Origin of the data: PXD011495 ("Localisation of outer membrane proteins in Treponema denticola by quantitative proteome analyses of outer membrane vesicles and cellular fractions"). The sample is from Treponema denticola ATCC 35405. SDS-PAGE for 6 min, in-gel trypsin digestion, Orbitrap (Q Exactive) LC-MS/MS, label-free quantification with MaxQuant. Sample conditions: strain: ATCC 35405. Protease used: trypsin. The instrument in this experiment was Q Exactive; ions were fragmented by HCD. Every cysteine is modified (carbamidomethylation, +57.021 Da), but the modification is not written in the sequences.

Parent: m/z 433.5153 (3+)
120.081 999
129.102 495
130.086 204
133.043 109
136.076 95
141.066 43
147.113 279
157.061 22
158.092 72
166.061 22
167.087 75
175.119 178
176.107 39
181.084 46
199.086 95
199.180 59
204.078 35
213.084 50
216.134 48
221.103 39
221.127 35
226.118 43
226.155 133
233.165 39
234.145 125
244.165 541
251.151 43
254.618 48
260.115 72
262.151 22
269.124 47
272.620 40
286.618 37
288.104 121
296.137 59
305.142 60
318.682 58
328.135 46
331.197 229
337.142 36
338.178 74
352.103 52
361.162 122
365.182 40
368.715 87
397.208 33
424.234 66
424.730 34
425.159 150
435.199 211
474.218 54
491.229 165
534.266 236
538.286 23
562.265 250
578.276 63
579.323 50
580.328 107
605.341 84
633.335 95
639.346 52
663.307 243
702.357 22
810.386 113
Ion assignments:
ion	m/z
y(1)	147.113
y(2)	244.165
y(3)	331.197
y(4)	491.229
y(5)	562.265
y(6)	663.307
y(7)	810.386
y(8)++	474.218
b(3)	352.103
y(1)-H2O	129.102
y(1)-NH3	130.086
y(2)-H2O	226.155
b(2)-CH4SO	141.066
b(3)-CH4SO	288.104
b(4)-CH4SO	425.159
imm. F	120.081
imm. C(cam)	133.043
Suggested sequence: M[Oxidation]GM[Oxidation]HFTACSPK - 99%
Formula: C53H83N15O17S3 | Intensity explained: 58% | Cleavages seen: 8 of 10 | Protein: Ornithine carbamoyltransferase, catabolic (arcB, Q73P70) | Residues: 187-197 | Organism: Treponema denticola | Order not fixed by the main ion series: M1-M3